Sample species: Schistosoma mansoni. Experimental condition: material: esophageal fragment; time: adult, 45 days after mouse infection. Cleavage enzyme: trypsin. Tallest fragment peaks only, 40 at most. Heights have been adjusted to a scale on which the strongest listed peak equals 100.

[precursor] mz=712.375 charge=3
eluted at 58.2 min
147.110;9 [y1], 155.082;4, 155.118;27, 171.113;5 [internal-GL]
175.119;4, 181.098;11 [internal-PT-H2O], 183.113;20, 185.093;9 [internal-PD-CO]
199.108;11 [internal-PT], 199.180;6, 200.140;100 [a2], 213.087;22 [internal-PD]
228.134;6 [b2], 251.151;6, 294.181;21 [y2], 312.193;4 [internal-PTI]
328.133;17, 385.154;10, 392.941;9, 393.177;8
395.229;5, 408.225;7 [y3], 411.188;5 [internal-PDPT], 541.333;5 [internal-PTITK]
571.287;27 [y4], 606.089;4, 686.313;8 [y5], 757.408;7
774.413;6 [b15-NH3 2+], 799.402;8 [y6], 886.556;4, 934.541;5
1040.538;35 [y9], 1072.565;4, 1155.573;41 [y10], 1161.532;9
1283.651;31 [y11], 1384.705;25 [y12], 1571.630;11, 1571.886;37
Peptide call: NIPDPTITKN[Deamidated]GLAIDYNFK 99%
Elemental formula: C97H151N23O31 | Theoretical neutral mass: 2134.0946 Da | Share of listed intensity explained: 67% | Backbone bonds with an ion: 11 of 18 | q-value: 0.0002 | Observed mass: 2134.103 Da